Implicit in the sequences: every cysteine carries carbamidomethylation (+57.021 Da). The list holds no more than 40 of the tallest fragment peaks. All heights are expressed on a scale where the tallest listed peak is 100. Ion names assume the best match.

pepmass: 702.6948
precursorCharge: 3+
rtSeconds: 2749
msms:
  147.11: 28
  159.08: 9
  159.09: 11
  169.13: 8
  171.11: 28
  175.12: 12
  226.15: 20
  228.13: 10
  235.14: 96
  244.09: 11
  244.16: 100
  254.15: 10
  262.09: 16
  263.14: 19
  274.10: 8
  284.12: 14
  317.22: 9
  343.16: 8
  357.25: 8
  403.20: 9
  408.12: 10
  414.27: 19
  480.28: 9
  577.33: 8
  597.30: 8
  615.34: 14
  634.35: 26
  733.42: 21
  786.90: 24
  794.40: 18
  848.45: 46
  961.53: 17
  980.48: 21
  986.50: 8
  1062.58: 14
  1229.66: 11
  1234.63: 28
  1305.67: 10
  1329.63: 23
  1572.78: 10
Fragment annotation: y1 +K at 147.11 | y2 +P at 244.16 | y14 at 1572.78 | y14++ at 786.90 | b2 +YV at 263.14 | b18++ at 980.48 | y2-H2O at 226.15 | b4-H2O at 403.20 | a2 at 235.14 | PAD internal at 284.12 | PADANK internal at 597.30
Candidate peptides: {"YVGTIPADANKEFLVEDPK": "toss-up"}

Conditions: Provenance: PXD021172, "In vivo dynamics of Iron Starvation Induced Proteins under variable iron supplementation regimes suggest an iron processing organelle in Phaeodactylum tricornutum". The biological source of the sample is Phaeodactylum tricornutum. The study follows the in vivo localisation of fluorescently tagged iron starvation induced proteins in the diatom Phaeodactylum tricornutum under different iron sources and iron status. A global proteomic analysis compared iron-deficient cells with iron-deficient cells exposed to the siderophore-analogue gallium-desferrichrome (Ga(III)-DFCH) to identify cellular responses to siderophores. Experimental condition: material: cells. Proteins were proteolysed with trypsin. MS instrument: Q Exactive Plus.